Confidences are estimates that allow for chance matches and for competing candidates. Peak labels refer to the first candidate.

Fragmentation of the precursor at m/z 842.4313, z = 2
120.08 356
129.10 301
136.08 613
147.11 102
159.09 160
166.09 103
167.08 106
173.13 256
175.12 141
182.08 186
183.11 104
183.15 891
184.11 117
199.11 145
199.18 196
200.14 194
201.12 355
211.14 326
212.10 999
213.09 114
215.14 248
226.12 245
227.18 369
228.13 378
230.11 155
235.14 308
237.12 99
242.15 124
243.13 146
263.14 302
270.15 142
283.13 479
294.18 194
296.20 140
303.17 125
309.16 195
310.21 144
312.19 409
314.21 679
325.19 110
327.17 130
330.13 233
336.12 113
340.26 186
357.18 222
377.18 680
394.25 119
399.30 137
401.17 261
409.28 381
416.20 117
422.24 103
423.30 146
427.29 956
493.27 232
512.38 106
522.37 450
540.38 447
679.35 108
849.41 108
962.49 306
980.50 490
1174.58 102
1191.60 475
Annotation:
182.08	y1 +Y
283.13	y2 +T
493.27	y4 +PI
199.11	b2 +TP
270.15	b3 +A
679.35	b7
980.50	b10 +TSL
1191.60	b12 +PN
849.41	b9-18
962.49	b10-18
1174.58	b12-17
242.15	a3
294.18	internal-PIT-18
309.16	internal-PNP
312.19	internal-PIT
325.19	internal-LPN
327.17	internal-PQT
422.24	internal-LPNP
136.08	immonium Y
Putative peptide: TPAPSPQTSLPNPITY
ID confidence: probable, 90%
Modifications: none
Calculated monoisotopic mass: 1682.8516 Da
From protein: NADH dehydrogenase [ubiquinone] 1 beta subcomplex subunit 10 (Ndufb10, Q9DCS9)
Location: 17-32
Organism: Mus musculus
Neutral mass: 1682.848 Da

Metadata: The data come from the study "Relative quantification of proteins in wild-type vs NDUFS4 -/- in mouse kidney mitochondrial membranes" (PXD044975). The sample originates from Mus musculus. The sample: material: kidney mitochondrial membranes; genotype: Ndufs4 knockout (-/-); health: Leigh syndrome model; time: age 4-5 weeks. Digestion enzyme: trypsin. Note that the data were acquired on Q Exactive HF with HCD fragmentation.